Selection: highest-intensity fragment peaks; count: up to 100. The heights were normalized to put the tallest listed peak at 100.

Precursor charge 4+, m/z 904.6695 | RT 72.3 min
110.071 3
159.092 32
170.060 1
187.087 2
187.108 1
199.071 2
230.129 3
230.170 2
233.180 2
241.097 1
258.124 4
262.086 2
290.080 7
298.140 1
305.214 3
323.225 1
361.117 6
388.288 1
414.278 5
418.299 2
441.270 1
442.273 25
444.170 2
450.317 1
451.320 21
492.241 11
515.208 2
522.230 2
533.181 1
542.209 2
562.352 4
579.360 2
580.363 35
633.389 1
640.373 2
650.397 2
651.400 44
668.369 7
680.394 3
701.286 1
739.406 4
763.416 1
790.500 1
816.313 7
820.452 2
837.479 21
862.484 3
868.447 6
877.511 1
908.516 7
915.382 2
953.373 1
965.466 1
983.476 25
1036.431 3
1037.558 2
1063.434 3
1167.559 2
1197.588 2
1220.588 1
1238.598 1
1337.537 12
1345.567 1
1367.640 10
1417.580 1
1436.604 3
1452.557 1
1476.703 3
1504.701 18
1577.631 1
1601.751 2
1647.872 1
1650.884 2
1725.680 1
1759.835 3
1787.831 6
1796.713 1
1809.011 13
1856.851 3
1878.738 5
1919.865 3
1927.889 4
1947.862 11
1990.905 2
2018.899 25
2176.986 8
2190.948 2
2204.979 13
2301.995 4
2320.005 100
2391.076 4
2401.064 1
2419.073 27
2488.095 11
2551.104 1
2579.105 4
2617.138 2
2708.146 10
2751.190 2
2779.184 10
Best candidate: [+304.2071]-HPEAEDPSAEHPWC[+57.0215]AWDVC[+57.0215]EAWAEK[+304.2071] (firm, 99%)
Modifications: a TMTpro tag on the N-terminus, carbamidomethylation on C14, carbamidomethylation on C19 and a TMTpro tag on K25; Formula: C148[13C]14H229N37[15N]4O49S2; Mass error: +0.2 ppm; Observed mass: 3614.649 Da
Assignments:
110.071 → imm. H
159.092 → imm. W
230.129 → int(AW-CO)
258.124 → int(AW)
262.086 → int(C[+57.0215]E-CO)
290.080 → int(C[+57.0215]E)
298.140 → int(PEA)
305.214 → tag ion
361.117 → int(C[+57.0215]EA)
414.278 → a1
442.273 → b1
444.170 → int(PWC[+57.0215])
451.320 → y1
492.241 → b6^2+
515.208 → int(PWC[+57.0215]A)
522.230 → int(PSAEH)
533.181 → int(C[+57.0215]AWD)
542.209 → int(PEAED)
562.352 → y2-H2O
580.363 → y2
633.389 → y3-H2O
640.373 → a3
651.400 → y3
668.369 → b3
701.286 → int(PWC[+57.0215]AW)
739.406 → b4
816.313 → int(PWC[+57.0215]AWD)
820.452 → y4-NH3
837.479 → y4
868.447 → b5
908.516 → y5
965.466 → b6-H2O
983.476 → b6
1037.558 → y6
1167.559 → b8
1197.588 → y7
1220.588 → b9-H2O
1238.598 → b9
1345.567 → b20-H2O^2+
1367.640 → b10
1476.703 → a11
1504.701 → b11
1601.751 → b12
1759.835 → a13
1787.831 → b13
1919.865 → a14
1947.862 → b14
1990.905 → a15
2018.899 → b15
2176.986 → a16
2204.979 → b16
2301.995 → b17-H2O
2320.005 → b17
2391.076 → a18
2401.064 → b18-H2O
2419.073 → b18
2551.104 → a19
2579.105 → b19
2708.146 → b20
2751.190 → a21
2779.184 → b21

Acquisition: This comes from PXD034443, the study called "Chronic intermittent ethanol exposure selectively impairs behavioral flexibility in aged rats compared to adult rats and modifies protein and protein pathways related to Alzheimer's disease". Species sampled: Rattus norvegicus. The sample: material: hippocampus; time: aged (70 weeks old at start); tmt mix: ethanol gavage and water gavage rats; fraction: 15. The proteins had been digested by trypsin. MS instrument: Q Exactive HF.